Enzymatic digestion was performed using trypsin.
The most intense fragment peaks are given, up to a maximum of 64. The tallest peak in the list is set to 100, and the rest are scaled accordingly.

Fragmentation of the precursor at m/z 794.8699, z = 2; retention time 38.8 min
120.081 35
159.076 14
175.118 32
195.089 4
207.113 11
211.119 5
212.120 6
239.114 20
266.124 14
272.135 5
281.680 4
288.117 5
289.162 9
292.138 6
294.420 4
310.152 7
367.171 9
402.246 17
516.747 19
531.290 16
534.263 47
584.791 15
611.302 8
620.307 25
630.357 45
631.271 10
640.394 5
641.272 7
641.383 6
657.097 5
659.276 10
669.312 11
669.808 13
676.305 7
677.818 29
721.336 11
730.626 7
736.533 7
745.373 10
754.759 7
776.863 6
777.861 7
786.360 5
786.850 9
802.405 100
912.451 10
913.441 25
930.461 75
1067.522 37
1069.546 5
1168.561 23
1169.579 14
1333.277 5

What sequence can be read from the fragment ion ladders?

Taking the precursor at m/z 794.8699 with its charge of 2+, we get a neutral mass of 1587.725 Da.

y ladder as read from the C-terminus, with water plus a proton (19.018) as the base:
y1 175.118: +156.100 = R
y2 289.162: +114.044 = N
y3 402.246: +113.084 = L/I
y4 531.290: +129.044 = E
y5 630.357: +99.067 = V
y6 745.373: +115.016 = D
y7 802.405: +57.032 = G
y8 930.461: +128.056 = Q
y9 1067.522: +137.061 = H
y10 1168.561: +101.039 = T
Gap from the last y ion to MH+: 420.17 = residues left unassigned

Result: <gap 420.17>THQGDVELNR, incomplete where a mass is shown. Read L as L or I.

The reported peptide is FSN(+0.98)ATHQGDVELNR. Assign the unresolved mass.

- FSN(+0.98)A: calculated 420.164, observed 420.17
The whole peptide comes to 1587.728 Da, against 1587.725 measured.

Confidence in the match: confident, 99%
Marked peaks:
m/z 120.081: immonium F
m/z 175.118: y1
m/z 207.113: a2
m/z 211.119: internal TH-CO
m/z 239.114: internal TH
m/z 266.124: internal HQ
m/z 272.135: y2-NH3
m/z 288.117: internal N(+0.98)AT
m/z 289.162: y2
m/z 292.138: internal ATH-H2O
m/z 310.152: internal ATH
m/z 367.171: internal THQ
m/z 402.246: y3
m/z 531.290: y4
m/z 534.263: y9++
m/z 584.791: y10++
m/z 611.302: y11-H2O++
m/z 620.307: y11++
m/z 630.357: y5
m/z 641.272: b6-H2O
m/z 659.276: b6
m/z 669.312: y12-NH3++
m/z 669.808: y12-NH3++ isotope
m/z 677.818: y12++
m/z 721.336: y13++
m/z 745.373: y6
m/z 786.360: precursor-NH3++
m/z 802.405: y7
m/z 912.451: y8-H2O
m/z 913.441: y8-NH3
m/z 930.461: y8
m/z 1067.522: y9
m/z 1168.561: y10